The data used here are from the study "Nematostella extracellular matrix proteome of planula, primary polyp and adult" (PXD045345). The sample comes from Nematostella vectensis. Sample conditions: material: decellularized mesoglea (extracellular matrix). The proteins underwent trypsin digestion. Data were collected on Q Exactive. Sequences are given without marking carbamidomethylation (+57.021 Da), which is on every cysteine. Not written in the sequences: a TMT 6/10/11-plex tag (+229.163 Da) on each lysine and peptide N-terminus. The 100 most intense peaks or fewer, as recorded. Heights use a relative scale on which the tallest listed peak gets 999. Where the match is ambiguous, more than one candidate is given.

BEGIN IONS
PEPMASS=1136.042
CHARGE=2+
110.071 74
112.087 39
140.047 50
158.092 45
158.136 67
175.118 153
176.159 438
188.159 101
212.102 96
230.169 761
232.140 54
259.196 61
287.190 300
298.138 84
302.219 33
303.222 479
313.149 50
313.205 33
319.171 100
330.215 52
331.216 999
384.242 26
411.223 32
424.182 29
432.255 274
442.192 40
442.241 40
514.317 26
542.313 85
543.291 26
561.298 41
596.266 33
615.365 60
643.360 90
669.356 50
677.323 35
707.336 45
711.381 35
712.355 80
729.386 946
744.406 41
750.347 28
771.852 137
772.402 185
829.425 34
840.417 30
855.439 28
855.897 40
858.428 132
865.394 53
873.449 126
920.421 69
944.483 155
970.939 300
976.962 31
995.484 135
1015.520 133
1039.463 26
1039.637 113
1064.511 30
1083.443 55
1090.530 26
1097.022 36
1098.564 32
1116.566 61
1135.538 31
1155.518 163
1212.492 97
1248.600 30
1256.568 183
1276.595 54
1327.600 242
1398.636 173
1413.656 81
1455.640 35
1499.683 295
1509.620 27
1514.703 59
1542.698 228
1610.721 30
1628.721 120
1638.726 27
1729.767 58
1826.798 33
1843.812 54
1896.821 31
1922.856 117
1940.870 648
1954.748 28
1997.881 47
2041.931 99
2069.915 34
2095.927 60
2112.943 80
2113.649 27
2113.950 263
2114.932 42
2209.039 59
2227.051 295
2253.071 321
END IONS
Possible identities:
* TPNTETAATCHEPAELSGR - 99%
Elemental formula: C90[13C]4H152N27[15N]O35S
Monoisotopic mass: 2270.0800 Da
Intensity explained: 73%
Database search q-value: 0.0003
From protein: Cell adhesion molecule-related/down-regulated by oncogenes (V9GVF2)
Protein's organism: Nematostella vectensis
Observed mass: 2270.069 Da
Stretches of unproven order: P13-A14
What each peak is: b1 331.216 | y7 729.386 | cleaved tag 230.169 | y18 1940.870 | a1 303.222 | y18^2 970.939 | y14 1499.683 | y4 432.255 | y12 1327.600 | b12 1542.698 | b5 772.402 | y11 1256.568 | y13 1398.636 | y10 1155.518 | b7 944.483 | y1 175.118 | b12^2 771.852 | y9 995.484 | b8 1015.520 | y8 858.428 | b6 873.449 | y15 1628.721 | y18-H2O 1922.856 | y3 319.171 | internal PN 212.102 | b4 643.360 | b3 542.313 | internal EPA 298.138 | b11 1413.656 | y7-NH3 712.355 | immonium H 110.071 | b15^2 920.421 | b9 1116.566 | a4 615.365 | a12 1514.703 | y16 1729.767 | b10 1276.595 | y17 1843.812 | y2 232.140 | y16^2 865.394 | internal PNT 313.149 | y1-NH3 158.092 | b11^2 707.336 | y5 561.298 | a5 744.406 | b14^2 855.897 | internal PNTE 442.192 | immonium R-NH3 112.087 | y7-H2O 711.381 | y17-NH3 1826.798 | internal PAEL 411.223 | b9-H2O 1098.564 | b16^2 976.962 | a10 1248.600 | y8-H2O 840.417 | y15-H2O 1610.721 | b6-H2O 855.439 | y14^2 750.347 | a3 514.317 | y5-H2O 543.291